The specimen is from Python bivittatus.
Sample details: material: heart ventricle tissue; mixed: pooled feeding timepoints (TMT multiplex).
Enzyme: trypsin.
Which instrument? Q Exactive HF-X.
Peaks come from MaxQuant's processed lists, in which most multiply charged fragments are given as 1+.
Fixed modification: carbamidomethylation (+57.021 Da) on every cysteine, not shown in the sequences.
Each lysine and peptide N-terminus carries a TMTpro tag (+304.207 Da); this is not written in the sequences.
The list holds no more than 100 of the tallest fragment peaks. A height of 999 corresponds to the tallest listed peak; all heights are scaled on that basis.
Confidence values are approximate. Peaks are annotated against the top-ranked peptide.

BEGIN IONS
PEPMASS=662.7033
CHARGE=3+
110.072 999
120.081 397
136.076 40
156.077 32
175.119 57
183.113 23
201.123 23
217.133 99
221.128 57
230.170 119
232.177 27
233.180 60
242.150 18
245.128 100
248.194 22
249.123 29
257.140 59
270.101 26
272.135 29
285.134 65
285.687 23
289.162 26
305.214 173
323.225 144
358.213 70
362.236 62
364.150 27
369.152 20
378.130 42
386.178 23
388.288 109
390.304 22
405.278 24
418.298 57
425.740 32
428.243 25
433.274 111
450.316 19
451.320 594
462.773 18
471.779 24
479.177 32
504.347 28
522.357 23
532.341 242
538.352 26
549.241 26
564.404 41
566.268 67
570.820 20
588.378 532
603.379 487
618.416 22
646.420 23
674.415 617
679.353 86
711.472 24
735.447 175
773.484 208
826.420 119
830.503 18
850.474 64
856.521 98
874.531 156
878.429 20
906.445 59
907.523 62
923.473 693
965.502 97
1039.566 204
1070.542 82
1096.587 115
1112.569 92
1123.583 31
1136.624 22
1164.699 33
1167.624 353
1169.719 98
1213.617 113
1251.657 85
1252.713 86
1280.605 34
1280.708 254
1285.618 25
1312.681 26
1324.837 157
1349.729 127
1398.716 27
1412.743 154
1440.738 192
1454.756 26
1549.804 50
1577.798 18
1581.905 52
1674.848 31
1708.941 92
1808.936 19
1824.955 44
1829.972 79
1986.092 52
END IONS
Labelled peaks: y1 = 451.320, y2 = 588.378, y3 = 735.447, y4 = 850.474, y4^2+ = 425.740, y5 = 965.502, y6 = 1112.569, y7 = 1213.617, y8 = 1312.681, y10 = 1454.756, b1 = 362.236, b2 = 433.274, b3 = 532.341, b4 = 603.379, b5 = 674.415, b6 = 773.484, b7 = 874.531, b9 = 1136.624, b10 = 1251.657, b11 = 1398.716, b7-H2O = 856.521, a2 = 405.278, a3 = 504.347, a5 = 646.420, precursor = 1986.092, internal-VT-H2O = 183.113, internal-VT = 201.123, internal-TF-CO = 221.128, internal-AVA = 242.150, internal-TF = 249.123, internal-FH-CO = 257.140, internal-FH = 285.134, internal-TFD = 364.150, internal-FDD = 378.130, internal-TFDD = 479.177, imm. H = 110.072, imm. F = 120.081, intact tag = 305.214
Candidate: GAVAAVTFDDFHK (prob. 99%)
Modifications: only the fixed ones
Theoretical neutral mass: 1985.0868 Da
Matched intensity: 55%
Bonds covered: 12 of 12
Taxon: Python bivittatus
Order not fixed by the main ion series: none